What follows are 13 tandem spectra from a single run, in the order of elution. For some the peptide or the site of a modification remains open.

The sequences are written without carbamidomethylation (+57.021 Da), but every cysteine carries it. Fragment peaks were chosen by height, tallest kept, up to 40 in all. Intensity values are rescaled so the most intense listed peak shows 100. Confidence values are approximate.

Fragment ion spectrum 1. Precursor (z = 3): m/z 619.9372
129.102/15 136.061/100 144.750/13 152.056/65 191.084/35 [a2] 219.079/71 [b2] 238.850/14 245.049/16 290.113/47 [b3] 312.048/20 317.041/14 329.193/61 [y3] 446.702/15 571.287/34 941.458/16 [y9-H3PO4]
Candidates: {"M(ox)AAAGGTVSGPSS(ph)ACKPGR": 0.25, "M(ox)AAAGGTVSGPS(ph)SACKPGR": 0.20, "M(ox)AAAGGTVS(ph)GPSSACKPGR": 0.05, "M(ox)AAAGGT(ph)VSGPSSACKPGR": 0.05, "none of these": 0.45}
The doubt is over which residue is modified.
Neutral mass: 1856.790 Da

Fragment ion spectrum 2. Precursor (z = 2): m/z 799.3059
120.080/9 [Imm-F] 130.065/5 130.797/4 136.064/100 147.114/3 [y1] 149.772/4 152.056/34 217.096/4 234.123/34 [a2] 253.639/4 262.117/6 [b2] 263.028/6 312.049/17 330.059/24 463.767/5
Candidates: {"NFYES(ph)DDDQKEK": 0.30, "NFY(ph)ESDDDQKEK": 0.25, "none of these": 0.45}
The doubt is over which residue is modified.
Neutral mass: 1596.597 Da

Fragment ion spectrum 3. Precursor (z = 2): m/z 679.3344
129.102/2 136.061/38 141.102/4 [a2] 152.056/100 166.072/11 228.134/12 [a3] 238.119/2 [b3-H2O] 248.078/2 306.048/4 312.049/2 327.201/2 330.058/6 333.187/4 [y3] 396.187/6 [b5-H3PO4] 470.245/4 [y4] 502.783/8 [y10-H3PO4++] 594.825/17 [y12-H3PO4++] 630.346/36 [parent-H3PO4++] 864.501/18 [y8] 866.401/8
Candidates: {"APSAS(ph)PLALHASR": 0.85, "APS(ph)ASPLALHASR": 0.05}
The doubt is over which residue is modified.
Calculated monoisotopic mass: 1356.6551 Da; Intensity explained: 39%; Protein: MICAL-like protein 1 (MICALL1, Q8N3F8); Protein positions: 482-494; Organism: Homo sapiens; Neutral mass: 1356.654 Da

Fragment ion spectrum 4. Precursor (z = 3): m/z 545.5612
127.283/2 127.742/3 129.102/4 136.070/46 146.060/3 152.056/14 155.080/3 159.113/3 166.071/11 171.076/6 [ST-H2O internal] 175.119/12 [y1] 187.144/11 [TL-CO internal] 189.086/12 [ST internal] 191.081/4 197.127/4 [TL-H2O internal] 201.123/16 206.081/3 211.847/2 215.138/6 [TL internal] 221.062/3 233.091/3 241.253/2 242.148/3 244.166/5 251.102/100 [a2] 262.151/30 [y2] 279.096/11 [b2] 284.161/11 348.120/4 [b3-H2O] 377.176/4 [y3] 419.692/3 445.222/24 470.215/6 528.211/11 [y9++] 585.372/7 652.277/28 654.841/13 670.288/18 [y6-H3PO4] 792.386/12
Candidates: {"DYSTLTSVSS(ph)HDSR": 0.45, "DYSTLTSVS(ph)SHDSR": 0.40, "none of these": 0.15}
The doubt is over which residue is modified.
Protein: Integrin beta-4 (ITGB4, P16144); Protein positions: 1509-1522; Organism: Homo sapiens; Neutral mass: 1633.662 Da

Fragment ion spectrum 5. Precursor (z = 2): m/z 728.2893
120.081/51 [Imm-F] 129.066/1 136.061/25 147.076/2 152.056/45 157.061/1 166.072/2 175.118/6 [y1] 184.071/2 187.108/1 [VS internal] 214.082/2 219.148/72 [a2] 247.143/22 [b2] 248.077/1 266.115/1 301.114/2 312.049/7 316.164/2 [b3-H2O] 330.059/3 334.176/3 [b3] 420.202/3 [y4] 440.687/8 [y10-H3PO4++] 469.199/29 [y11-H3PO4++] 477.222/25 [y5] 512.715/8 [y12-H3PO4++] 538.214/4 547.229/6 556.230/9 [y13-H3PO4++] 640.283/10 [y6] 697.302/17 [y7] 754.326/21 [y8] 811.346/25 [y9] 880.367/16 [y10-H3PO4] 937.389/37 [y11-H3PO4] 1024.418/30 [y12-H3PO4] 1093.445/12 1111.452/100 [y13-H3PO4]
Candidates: {"FVSSGS(ph)GGGYGGGMR": 0.99}
Calculated monoisotopic mass: 1454.5650 Da; Intensity explained: 81%; Protein: Keratin, type I cytoskeletal 15 (KRT15, P19012); Protein positions: 51-65; Organism: Homo sapiens; Neutral mass: 1454.564 Da

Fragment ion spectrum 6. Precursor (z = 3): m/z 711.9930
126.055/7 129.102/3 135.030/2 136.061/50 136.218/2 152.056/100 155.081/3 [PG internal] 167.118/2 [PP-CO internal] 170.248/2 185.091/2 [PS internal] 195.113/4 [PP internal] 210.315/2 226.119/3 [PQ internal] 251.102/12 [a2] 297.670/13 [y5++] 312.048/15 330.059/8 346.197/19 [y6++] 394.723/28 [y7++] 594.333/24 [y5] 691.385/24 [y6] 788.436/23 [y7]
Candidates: {"DYEPPSPS(ph)PAPGAPPPPPQR": 0.25, "DYEPPS(ph)PSPAPGAPPPPPQR": 0.25, "DY(ph)EPPSPSPAPGAPPPPPQR": 0.05, "none of these": 0.45}
The doubt is over which residue is modified.
Neutral mass: 2132.957 Da

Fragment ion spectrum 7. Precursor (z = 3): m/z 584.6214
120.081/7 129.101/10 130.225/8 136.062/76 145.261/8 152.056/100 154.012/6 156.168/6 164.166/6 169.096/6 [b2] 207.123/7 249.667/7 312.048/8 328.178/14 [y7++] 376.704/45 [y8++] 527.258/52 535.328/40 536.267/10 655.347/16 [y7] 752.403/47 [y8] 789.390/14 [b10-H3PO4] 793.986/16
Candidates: {"APS(ph)APPGTGALPPAAPSGR": 0.40, "APSAPPGT(ph)GALPPAAPSGR": 0.20, "none of these": 0.40}
The doubt is over which residue is modified.
Neutral mass: 1750.842 Da

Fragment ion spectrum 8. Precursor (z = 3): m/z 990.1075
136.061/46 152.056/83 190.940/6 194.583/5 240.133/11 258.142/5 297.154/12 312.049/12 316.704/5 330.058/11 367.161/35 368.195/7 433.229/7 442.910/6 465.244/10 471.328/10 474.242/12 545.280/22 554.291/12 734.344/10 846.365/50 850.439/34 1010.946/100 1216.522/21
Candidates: unassigned
Neutral mass: 2967.301 Da

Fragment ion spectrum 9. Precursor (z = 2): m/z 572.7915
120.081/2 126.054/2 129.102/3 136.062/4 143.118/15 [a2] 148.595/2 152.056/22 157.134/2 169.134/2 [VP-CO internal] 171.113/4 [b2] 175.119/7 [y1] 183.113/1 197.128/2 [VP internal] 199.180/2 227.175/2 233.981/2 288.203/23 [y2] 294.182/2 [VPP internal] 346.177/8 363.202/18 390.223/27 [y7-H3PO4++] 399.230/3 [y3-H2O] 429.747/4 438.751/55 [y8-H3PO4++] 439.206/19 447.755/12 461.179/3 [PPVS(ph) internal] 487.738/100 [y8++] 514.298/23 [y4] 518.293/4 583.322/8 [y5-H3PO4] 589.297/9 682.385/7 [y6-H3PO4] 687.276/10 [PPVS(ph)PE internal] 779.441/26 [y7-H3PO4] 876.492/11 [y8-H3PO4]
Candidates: {"AVPPVS(ph)PELR": 0.90}
Calculated monoisotopic mass: 1143.5689 Da; Intensity explained: 74%; Neutral mass: 1143.568 Da

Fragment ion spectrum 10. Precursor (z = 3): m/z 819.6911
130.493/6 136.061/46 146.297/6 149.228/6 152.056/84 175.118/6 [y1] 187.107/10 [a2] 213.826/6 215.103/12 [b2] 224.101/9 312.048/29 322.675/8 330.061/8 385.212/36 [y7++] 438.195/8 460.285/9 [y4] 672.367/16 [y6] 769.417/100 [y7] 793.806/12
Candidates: {"DVATS(ph)PIS(ph)PTENNTTPPDALTR": 0.20, "DVATS(ph)PISPTENNTT(ph)PPDALTR": 0.10, "DVATSPIS(ph)PTENNTT(ph)PPDALTR": 0.05, "none of these": 0.65}
The doubt is over which residue is modified.
Neutral mass: 2456.051 Da

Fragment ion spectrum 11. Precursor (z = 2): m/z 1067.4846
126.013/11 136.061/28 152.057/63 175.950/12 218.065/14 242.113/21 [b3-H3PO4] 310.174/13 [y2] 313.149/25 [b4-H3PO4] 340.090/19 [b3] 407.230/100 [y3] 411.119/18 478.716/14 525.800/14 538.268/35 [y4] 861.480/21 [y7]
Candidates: {"S(ph)TAALSGEAASCSPIIMPYK": 0.40, "ST(ph)AALSGEAASCSPIIMPYK": 0.40, "STAALSGEAASCS(ph)PIIMPYK": 0.05, "none of these": 0.15}
The doubt is over which residue is modified.
Protein: Ensconsin (MAP7, Q14244); Protein positions: 242-261; Organism: Homo sapiens; Neutral mass: 2132.955 Da

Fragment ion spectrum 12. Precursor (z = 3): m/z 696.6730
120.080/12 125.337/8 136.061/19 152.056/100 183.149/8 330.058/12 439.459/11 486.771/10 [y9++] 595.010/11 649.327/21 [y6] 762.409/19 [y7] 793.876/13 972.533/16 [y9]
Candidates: {"SLSQPT(ph)PPPMPILSQSEAK": 0.35, "S(ph)LSQPTPPPMPILSQSEAK": 0.15, "SLS(ph)QPTPPPMPILSQSEAK": 0.10, "none of these": 0.40}
The doubt is over which residue is modified.
Neutral mass: 2086.997 Da

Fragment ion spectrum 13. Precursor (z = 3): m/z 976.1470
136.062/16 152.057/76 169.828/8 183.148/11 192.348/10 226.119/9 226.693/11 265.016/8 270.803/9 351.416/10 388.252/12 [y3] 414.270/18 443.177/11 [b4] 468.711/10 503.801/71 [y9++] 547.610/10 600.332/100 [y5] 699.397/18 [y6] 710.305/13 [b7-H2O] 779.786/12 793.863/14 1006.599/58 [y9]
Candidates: {"SPEEPSTPGTVVSS(ph)PSISTPPIVPDIQK": 0.15, "SPEEPST(ph)PGTVVSSPSISTPPIVPDIQK": 0.10, "SPEEPSTPGTVVSSPS(ph)ISTPPIVPDIQK": 0.05, "SPEEPSTPGTVVSSPSIS(ph)TPPIVPDIQK": 0.05, "none of these": 0.65}
The doubt is over which residue is modified.
Neutral mass: 2925.419 Da

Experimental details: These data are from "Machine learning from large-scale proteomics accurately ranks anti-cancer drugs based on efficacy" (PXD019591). The origin of the sample is Homo sapiens. Conditions of this sample: material: cancer cell line. The enzyme used for digestion was trypsin. The spectra were recorded on Q Exactive Plus.